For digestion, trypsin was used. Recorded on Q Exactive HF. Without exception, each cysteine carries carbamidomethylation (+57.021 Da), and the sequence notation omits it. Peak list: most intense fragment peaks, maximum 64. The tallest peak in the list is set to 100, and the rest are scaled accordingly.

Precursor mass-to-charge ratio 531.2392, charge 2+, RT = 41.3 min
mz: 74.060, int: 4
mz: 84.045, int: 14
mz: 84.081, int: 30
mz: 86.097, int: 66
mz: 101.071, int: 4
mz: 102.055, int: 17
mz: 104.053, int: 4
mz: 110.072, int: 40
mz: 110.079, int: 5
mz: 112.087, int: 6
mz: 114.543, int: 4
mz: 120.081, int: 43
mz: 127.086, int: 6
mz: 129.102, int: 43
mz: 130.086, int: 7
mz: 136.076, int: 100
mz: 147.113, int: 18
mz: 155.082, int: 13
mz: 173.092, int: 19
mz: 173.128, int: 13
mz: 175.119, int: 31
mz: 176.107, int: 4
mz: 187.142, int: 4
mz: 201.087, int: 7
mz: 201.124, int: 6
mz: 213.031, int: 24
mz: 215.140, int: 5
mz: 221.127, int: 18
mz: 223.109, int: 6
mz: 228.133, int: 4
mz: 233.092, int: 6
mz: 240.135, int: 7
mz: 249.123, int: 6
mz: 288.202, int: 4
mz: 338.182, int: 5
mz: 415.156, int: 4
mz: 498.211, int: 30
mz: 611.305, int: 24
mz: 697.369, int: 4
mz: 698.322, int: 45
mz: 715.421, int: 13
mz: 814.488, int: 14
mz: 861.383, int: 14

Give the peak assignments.
* 175.119 = y1
* 338.182 = y2
* 498.211 = y3
* 611.305 = y4
* 698.322 = y5
* 861.383 = y6
* 201.087 = b2
* 102.055 = a1
* 173.092 = a2
* 173.128 = int SL-CO
* 201.124 = int SL
* 84.045 = imm. E-H2O
* 86.097 = imm. L/I
* 112.087 = imm. R-NH3
* 136.076 = imm. Y

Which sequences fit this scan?
EAYSLCYR
Probability: 99%

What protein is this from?
COP9 signalosome complex subunit 6 (DPMN_138787, A0A9D4JFX9), residues 243 to 250.

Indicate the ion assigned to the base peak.
The signal at m/z 136.076 is annotated imm. Y: the immonium ion of tyrosine.

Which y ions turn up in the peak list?
y1, y2, y3, y4, y5 and y6.

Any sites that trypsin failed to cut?
None.